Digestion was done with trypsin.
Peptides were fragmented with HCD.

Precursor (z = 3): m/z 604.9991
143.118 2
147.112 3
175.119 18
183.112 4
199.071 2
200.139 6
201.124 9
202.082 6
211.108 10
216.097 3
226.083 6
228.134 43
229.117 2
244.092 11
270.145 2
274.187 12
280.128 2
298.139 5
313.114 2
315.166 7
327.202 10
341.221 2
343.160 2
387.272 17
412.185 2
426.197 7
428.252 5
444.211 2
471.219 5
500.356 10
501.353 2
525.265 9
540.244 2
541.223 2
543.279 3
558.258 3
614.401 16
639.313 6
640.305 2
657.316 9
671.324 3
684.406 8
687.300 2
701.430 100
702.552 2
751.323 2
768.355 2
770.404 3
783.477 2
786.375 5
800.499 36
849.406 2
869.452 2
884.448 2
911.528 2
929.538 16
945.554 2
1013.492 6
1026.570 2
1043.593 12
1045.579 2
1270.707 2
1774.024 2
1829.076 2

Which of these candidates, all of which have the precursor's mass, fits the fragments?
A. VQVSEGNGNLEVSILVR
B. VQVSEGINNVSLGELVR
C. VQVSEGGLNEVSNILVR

C.

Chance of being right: 99%
Identified fragments:
mz,ion
701.43,y6
228.13,b2
800.50,y7
175.12,y1
387.27,y3
929.54,y8
614.40,y5
1043.59,y9
274.19,y2
244.09,int. NE
211.11,b2-NH3
500.36,y4
327.20,b3
525.27,b5-H2O
657.32,b7
201.12,int. EV-CO
684.41,y6-NH3
315.17,int. QVS
1013.49,b10
226.08,int. NE-H2O
202.08,int. SN
200.14,a2
639.31,b7-H2O
428.25,int. SNIL
770.40,b8
543.28,b5
216.10,int. NE-CO
229.12,int. EV
444.21,int. QVSE
911.53,y8-H2O
884.45,b9
783.48,y7-NH3
343.16,int. NEV
1270.71,y12
341.22,int. NIL